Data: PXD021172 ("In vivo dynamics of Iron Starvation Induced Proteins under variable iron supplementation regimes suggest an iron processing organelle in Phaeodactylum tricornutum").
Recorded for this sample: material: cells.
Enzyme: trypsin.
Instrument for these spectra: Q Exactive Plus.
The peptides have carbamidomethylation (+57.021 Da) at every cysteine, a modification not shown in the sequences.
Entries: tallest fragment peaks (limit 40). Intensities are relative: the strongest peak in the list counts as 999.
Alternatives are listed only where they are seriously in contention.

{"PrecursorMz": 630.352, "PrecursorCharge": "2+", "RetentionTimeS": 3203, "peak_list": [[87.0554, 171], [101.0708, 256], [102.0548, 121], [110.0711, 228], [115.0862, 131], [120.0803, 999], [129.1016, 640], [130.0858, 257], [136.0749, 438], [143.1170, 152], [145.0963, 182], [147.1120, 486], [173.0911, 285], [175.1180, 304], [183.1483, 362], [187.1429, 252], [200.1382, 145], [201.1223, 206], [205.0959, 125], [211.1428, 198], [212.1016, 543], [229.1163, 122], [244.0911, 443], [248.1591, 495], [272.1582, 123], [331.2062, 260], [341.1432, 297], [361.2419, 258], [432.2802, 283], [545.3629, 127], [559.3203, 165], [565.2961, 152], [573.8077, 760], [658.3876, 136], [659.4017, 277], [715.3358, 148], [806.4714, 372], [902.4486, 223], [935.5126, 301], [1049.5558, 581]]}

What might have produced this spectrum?
LPNEFNLALTK
Estimated probability: 0.99

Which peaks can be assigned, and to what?
- immonium N, 87.0554
- immonium E, 102.0548
- immonium F, 120.0803
- y1-18, 129.1016
- y1-17, 130.0858
- y1, 147.1120
- a2, 183.1483
- b2, 211.1428
- PN internal, 212.1016
- NE internal, 244.0911
- y2, 248.1591
- PNE internal, 341.1432
- y3, 361.2419
- y4, 432.2802
- y5, 545.3629
- y10-17^2+, 565.2961
- y10^2+, 573.8077
- y6, 659.4017
- b6, 715.3358
- y7, 806.4714
- y8, 935.5126
- y9, 1049.5558